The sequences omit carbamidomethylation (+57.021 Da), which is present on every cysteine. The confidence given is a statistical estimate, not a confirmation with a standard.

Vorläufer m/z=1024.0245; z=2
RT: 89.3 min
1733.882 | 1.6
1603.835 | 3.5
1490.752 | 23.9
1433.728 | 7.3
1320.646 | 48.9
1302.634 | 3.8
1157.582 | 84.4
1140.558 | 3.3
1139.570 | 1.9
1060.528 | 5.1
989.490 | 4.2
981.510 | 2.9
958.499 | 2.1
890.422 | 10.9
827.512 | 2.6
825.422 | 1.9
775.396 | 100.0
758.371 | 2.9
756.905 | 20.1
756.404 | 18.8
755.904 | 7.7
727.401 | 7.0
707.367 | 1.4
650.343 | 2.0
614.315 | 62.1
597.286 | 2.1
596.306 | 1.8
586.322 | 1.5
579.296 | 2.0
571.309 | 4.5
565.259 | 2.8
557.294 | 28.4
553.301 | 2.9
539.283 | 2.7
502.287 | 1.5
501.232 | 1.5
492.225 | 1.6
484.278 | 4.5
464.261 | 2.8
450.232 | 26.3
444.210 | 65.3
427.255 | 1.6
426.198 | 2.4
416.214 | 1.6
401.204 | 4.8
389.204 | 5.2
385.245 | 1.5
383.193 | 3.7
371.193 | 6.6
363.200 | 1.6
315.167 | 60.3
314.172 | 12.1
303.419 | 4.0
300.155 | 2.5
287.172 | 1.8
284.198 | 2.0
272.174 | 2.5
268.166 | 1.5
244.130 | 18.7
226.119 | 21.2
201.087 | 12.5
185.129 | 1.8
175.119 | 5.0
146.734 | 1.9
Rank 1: [Carbamyl]-SLAELGIYPAVDPLDSTSR (confidence 0.90)
Formula: C89H143N23O32
Theoretical neutral mass: 2046.0269 Da
Mass error: +3.7 ppm
Explained intensity: 87%
Bonds covered: 15 of 18
Source protein: ATP synthase subunit beta (atpD, A0A0S4KNY5)
Species: Candidatus Nitrospira
Neutral mass: 2046.034 Da
Annotation:
1733.882 | 1.6 ?
1603.835 | 3.5 y15
1490.752 | 23.9 y14
1433.728 | 7.3 y13
1320.646 | 48.9 y12
1302.634 | 3.8 y12-H2O
1157.582 | 84.4 y11
1140.558 | 3.3 y11-NH3
1139.570 | 1.9 y11-H2O
1060.528 | 5.1 y10
989.490 | 4.2 y9
981.510 | 2.9 ?
958.499 | 2.1 ?
890.422 | 10.9 y8
827.512 | 2.6 ?
825.422 | 1.9 ?
775.396 | 100.0 y7
758.371 | 2.9 y7-NH3
756.905 | 20.1 ?
756.404 | 18.8 ?
755.904 | 7.7 ?
727.401 | 7.0 b7
707.367 | 1.4 ?
650.343 | 2.0 ?
614.315 | 62.1 b6
597.286 | 2.1 ?
596.306 | 1.8 b6-H2O
586.322 | 1.5 a6
579.296 | 2.0 y11++
571.309 | 4.5 ?
565.259 | 2.8 y5
557.294 | 28.4 b5
553.301 | 2.9 ?
539.283 | 2.7 b5-H2O
502.287 | 1.5 ?
501.232 | 1.5 ?
492.225 | 1.6 ?
484.278 | 4.5 ?
464.261 | 2.8 ?
450.232 | 26.3 y4
444.210 | 65.3 b4
427.255 | 1.6 int. LAEL
426.198 | 2.4 b4-H2O
416.214 | 1.6 a4
401.204 | 4.8 ?
389.204 | 5.2 ?
385.245 | 1.5 ?
383.193 | 3.7 int. PAVD
371.193 | 6.6 int. AELG
363.200 | 1.6 y3
315.167 | 60.3 b3
314.172 | 12.1 int. LAE
303.419 | 4.0 ?
300.155 | 2.5 int. ELG
287.172 | 1.8 a3
284.198 | 2.0 int. LGI
272.174 | 2.5 ?
268.166 | 1.5 int. PAV
244.130 | 18.7 b2
226.119 | 21.2 b2-H2O
201.087 | 12.5 int. AE
185.129 | 1.8 int. LA
175.119 | 5.0 y1
146.734 | 1.9 ?

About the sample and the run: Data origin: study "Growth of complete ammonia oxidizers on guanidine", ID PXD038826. Organism: Candidatus Nitrospira inopinata. Proteomics of the comammox bacterium Nitrospira inopinata grown on guanidine or ammonium as sole substrate. The design compares protein expression between the two substrate treatments, with replicate cultures. The protease used was trypsin. The instrument was Q Exactive HF, and the fragmentation method was HCD.